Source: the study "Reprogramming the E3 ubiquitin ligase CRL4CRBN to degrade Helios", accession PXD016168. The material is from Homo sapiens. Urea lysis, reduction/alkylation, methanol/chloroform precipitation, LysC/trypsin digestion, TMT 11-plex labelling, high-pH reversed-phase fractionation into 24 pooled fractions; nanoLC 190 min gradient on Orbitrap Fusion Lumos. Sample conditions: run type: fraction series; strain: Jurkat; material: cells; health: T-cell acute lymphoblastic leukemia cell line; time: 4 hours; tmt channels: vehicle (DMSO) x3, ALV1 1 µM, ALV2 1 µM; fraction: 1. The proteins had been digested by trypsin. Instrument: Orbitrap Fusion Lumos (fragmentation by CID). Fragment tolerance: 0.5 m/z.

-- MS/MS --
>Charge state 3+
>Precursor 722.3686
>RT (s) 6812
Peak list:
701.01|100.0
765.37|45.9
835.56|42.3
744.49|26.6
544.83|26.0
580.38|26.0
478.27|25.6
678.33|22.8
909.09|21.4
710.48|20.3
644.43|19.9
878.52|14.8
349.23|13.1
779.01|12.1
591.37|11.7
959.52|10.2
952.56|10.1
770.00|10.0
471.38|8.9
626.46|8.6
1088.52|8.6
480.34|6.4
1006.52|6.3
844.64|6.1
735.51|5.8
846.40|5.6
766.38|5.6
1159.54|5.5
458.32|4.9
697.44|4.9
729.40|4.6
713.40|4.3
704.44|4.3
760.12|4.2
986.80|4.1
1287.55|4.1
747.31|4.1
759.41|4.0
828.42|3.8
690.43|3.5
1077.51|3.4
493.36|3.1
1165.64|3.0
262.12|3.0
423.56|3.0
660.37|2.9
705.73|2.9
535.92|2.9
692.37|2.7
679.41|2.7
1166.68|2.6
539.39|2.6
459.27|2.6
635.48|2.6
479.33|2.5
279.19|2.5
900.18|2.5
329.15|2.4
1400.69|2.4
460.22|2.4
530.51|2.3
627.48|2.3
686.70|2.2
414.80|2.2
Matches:
- (+229.16)-TQGQDSLEAQLSSLESSR (confidence 99%)
Precursor mass error: +1.3 ppm
Cleavages seen: 13 of 17
Measured neutral mass: 2164.084 Da
Residues the ladder does not order: T1-Q4, S17-R18
Fragment assignments: 262.12 y2; 349.23 y3; 478.27 y4; 479.33 y4 13C; 539.39 y10(2+); 544.83 b8(2+); 580.38 b9(2+); 591.37 y5; 626.46 b4-18; 627.48 b4-18 13C; 635.48 b10-18(2+); 644.43 b4; 678.33 y6; 679.41 y6 13C; 701.01 b11(2+); 735.51 b12-18(2+); 744.49 b12(2+); 747.31 y7-18; 759.41 b5; 765.37 y7; 766.38 y7 13C; 779.01 b13-18(2+); 828.42 b6-18; 835.56 b14-18(2+); 844.64 b14(2+); 846.40 b6; 878.52 y8; 909.09 b15(2+) or y17-18(2+); 952.56 b16(2+); 959.52 b7; 1006.52 y9; 1077.51 y10; 1088.52 b8; 1159.54 b9; 1287.55 b10; 1400.69 b11